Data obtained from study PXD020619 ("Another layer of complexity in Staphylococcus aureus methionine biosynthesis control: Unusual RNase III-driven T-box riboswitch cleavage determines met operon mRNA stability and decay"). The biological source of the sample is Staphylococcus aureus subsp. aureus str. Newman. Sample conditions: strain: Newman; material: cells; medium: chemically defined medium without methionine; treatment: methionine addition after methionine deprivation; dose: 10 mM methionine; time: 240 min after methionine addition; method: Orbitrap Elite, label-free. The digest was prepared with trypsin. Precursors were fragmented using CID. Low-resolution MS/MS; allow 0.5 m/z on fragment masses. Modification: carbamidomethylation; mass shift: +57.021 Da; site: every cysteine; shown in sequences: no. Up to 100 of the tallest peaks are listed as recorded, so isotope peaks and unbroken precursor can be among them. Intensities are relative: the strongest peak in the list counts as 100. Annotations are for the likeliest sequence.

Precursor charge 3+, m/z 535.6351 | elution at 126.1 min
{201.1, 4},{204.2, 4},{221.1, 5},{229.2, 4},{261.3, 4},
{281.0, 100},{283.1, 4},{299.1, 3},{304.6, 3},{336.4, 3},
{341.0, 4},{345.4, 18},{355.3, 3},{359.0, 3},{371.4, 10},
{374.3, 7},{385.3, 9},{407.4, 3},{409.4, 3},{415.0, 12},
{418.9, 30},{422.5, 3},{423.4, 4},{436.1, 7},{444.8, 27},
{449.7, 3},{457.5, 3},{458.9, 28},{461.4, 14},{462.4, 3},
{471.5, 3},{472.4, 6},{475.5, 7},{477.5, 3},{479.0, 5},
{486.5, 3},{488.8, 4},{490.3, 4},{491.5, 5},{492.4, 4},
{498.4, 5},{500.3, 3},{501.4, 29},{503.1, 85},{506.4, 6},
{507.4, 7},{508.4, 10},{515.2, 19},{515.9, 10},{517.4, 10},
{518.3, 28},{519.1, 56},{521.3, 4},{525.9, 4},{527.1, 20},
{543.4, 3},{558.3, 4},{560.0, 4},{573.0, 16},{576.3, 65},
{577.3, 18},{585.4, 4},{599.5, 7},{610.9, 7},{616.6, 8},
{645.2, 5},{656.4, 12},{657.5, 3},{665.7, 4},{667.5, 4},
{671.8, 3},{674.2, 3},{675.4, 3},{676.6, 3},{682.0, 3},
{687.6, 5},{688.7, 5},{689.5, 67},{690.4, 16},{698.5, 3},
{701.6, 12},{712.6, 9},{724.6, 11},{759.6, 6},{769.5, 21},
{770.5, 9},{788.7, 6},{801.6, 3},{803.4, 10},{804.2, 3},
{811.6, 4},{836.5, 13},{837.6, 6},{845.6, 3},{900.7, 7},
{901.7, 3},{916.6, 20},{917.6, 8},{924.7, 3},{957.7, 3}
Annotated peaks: 204.2 -> y2, 345.4 -> y7^2+, 374.3 -> y4, 385.3 -> b7^2+, 418.9 -> y8^2+, 458.9 -> b8^2+, 461.4 -> y5, 462.4 -> y5 isotope, 573.0 -> b10^2+, 576.3 -> y6, 577.3 -> y6 isotope, 656.4 -> b6, 657.5 -> b6 isotope, 689.5 -> y7, 690.4 -> y7 isotope, 701.6 -> b13^2+, 769.5 -> b7, 770.5 -> b7 isotope, 836.5 -> y8, 837.6 -> y8 isotope, 916.6 -> b8, 917.6 -> b8 isotope
Rank 1: LKDIADLFLDSGLGK
Posterior probability: 99%
Not ruled out: none close
PTMs: none; Molecular formula: C73H121N17O23; Backbone bonds with an ion: 7 of 14; From protein: Chromosome partition protein Smc (smc, A0A0H3K892); Species: Staphylococcus aureus; Observed mass: 1603.883 Da; Order not shown by the fragments: L1-D6, G12-L13, G14-K15